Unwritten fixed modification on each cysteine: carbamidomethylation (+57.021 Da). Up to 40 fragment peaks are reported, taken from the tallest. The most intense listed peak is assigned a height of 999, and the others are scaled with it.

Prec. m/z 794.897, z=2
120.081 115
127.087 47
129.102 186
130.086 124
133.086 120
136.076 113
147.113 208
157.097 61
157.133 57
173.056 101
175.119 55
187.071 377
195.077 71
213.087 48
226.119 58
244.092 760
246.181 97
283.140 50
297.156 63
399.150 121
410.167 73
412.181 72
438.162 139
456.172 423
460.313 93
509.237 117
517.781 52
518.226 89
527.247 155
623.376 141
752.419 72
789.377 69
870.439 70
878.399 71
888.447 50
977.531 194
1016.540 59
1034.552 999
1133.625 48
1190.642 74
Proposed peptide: [Gln->pyro-Glu]-QTGEGVGPQEYTLVK
Match confidence: 0.99
Elemental formula: C70H109N17O25
Intensity explained: 80%
Bond coverage: 10 of 14
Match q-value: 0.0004
Protein: Leucine--tRNA ligase, cytoplasmic (Lars1, Q8BMJ2)
Position in protein: 256-270
Annotated peaks: y1-H2O = 129.102 | y1-NH3 = 130.086 | immonium Y = 136.076 | y1 = 147.113 | internal GV = 157.097 | internal GE = 187.071 | b2-H2O = 195.077 | b2 = 213.087 | internal PQ = 226.119 | internal GEG = 244.092 | y2 = 246.181 | internal GPQ = 283.140 | b4 = 399.150 | internal GPQE = 412.181 | b5-H2O = 438.162 | b5 = 456.172 | y4 = 460.313 | y9 2+ = 517.781 | internal PQEY = 518.226 | y5 = 623.376 | y6 = 752.419 | y8 = 977.531 | y9-H2O = 1016.540 | y9 = 1034.552 | y10 = 1133.625 | y11 = 1190.642

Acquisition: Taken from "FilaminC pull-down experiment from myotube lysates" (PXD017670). Species in the dataset: Homo sapiens and Mus musculus. The sample: strain: C2 myotubes; material: myotube lysate pull-down eluate (gel band). Cleavage enzyme: trypsin. Which instrument? Q Exactive. Fragment m/z values are singly charged equivalents where a charge could be assigned, and as recorded otherwise.